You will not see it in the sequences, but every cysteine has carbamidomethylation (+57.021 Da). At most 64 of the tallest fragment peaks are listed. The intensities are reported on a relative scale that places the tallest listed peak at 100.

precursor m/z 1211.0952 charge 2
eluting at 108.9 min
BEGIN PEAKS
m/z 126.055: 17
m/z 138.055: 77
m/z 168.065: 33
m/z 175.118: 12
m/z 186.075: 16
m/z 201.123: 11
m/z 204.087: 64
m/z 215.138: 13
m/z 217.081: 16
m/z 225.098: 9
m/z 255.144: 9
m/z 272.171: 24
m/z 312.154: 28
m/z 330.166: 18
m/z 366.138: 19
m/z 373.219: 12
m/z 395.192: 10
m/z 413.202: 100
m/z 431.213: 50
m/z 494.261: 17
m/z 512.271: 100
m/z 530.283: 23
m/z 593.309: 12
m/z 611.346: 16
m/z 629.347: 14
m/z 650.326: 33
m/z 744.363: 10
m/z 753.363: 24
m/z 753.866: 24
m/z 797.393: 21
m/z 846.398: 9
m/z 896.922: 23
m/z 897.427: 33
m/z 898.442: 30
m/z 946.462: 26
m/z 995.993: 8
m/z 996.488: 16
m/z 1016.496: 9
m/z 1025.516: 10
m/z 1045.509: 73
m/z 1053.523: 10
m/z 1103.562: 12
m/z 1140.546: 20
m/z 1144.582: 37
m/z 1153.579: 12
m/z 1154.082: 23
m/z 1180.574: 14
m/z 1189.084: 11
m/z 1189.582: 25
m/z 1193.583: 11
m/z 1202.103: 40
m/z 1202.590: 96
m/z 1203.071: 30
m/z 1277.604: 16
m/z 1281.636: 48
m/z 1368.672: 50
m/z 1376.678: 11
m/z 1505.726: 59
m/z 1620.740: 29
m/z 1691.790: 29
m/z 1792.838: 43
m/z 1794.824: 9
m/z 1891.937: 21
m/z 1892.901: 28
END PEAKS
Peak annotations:
mz,ion
175.118,y1
272.171,y2
373.219,y3
593.309,y5
650.326,y6
797.393,y7
898.442,y8
1045.509,y9
1144.582,y10
1281.636,y11
1368.672,y12
1505.726,y13
753.363,y13^2
1620.740,y14
1691.790,y15
846.398,y15^2
1792.838,y16
896.922,y16^2
946.462,y17^2
995.993,y18^2
1153.579,y21^2
217.081,b2
330.166,b3
431.213,b4
530.283,b5
629.347,b6
1053.523,b10
1140.546,b11
1277.604,b12
1376.678,b13
255.144,y2-NH3
744.363,y13-H2O^2
312.154,b3-H2O
413.202,b4-H2O
512.271,b5-H2O
1202.590,p-NH3^2
201.123,int TV
215.138,int TL
225.098,int HS
753.866,y13^2 M+1
897.427,y16^2 M+1
996.488,y18^2 M+1
1154.082,y21^2 M+1
Candidates:
1) DTLTVVTADHSHVFTFGGYTPR, probability 99%
Formula: C109H161N29O34
Intensity explained: 72%
Neutral mass: 2420.176 Da
Stretches of unproven order: G18-Y19

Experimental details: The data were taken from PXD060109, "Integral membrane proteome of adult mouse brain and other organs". The origin of the sample is Mus musculus. Recorded for this sample: genotype: wild type; material: kidney; extract: integral membrane fraction (carbonate-extracted); time: adult. The sample was digested using trypsin.